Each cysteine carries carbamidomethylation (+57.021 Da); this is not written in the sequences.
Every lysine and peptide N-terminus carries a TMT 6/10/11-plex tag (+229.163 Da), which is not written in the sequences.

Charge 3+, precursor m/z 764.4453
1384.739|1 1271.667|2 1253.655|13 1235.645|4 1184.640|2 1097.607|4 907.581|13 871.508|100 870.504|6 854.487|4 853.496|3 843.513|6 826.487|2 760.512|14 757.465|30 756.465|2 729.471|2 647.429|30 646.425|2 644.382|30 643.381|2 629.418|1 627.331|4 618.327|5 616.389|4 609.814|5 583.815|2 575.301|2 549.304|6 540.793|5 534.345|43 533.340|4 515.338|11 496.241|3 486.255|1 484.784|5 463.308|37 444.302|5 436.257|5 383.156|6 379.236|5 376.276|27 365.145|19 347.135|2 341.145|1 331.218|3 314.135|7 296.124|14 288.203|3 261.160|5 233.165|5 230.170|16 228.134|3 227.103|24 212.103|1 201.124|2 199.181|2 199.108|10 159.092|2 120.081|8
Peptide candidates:
* TLAQ[+0.9840]LNPESSLFIIASK | very strong
Theoretical neutral mass: 2290.3190 Da; Share of listed intensity explained: 82%; Bonds covered: 15 of 16; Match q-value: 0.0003; From protein: Glucose-6-phosphate isomerase (GPI, P06744); Organism: Homo sapiens; Neutral mass: 2290.314 Da; Order taken from the database: P7-E8
Matched peaks: 376.276 [y1], 463.308 [y2], 534.345 [y3], 647.429 [y4], 760.512 [y5], 907.581 [y6], 331.218 [b1], 444.302 [b2], 515.338 [b3], 644.382 [b4], 757.465 [b5], 871.508 [b6], 1097.607 [b8], 1184.640 [b9], 1271.667 [b10], 629.418 [y4-H2O], 853.496 [b6-H2O], 854.487 [b6-NH3], 1253.655 [b10-H2O], 616.389 [a4], 729.471 [a5], 843.513 [a6], 199.108 [internal PE-CO], 201.124 [internal SL], 212.103 [internal NP], 227.103 [internal PE], 228.134 [internal LN], 233.165 [internal LF-CO], 261.160 [internal LF], 296.124 [internal PES-H2O], 314.135 [internal PES], 341.145 [internal NPE], 120.081 [immonium F], 230.170 [whole tag]

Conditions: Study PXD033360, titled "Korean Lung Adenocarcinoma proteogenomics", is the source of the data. organism=Homo sapiens. Sample conditions: material: lung tissue; clinical group: never-smoker lung adenocarcinoma without EGFR or ALK alteration; extract: tryptic peptides, high-pH reversed-phase fraction, global proteome; fraction: 14. Protease: trypsin. The fragmentation method was HCD, and the measurements were made on Q Exactive.